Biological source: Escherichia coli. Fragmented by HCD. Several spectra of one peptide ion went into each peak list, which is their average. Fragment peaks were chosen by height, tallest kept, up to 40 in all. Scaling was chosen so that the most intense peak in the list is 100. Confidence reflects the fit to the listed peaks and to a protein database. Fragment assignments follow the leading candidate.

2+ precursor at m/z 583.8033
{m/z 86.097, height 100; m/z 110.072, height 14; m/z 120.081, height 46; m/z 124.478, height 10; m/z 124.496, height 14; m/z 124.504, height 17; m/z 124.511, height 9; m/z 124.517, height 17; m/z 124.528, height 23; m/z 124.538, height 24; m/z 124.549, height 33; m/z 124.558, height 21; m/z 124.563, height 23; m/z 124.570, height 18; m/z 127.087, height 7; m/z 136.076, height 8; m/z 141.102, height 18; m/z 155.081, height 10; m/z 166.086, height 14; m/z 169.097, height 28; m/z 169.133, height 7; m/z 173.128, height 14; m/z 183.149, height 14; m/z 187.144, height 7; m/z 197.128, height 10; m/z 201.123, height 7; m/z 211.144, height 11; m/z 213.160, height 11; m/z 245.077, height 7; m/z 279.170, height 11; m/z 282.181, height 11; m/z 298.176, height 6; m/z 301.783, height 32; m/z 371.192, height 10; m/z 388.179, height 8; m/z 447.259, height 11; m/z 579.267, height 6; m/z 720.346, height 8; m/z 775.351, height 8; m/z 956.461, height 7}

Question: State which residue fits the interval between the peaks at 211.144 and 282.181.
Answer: The spacing comes out at 71.037. That corresponds to alanine (A), residue mass 71.037.

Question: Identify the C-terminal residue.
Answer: Phenylalanine, written F.

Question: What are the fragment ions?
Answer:
166.086  y1 +F
279.170  y2 +L
447.259  y4 +PA
956.461  y8
211.144  b2 +IP
282.181  b3 +A
720.346  b6 +WDH
183.149  a2
86.097  imm(L/I)
110.072  imm(H)
120.081  imm(F)

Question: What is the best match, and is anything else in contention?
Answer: IPAWDHPALF (prob. 99%)

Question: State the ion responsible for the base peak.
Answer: The annotation at m/z 86.097 is imm(L/I), which stands for the immonium ion of leucine or isoleucine.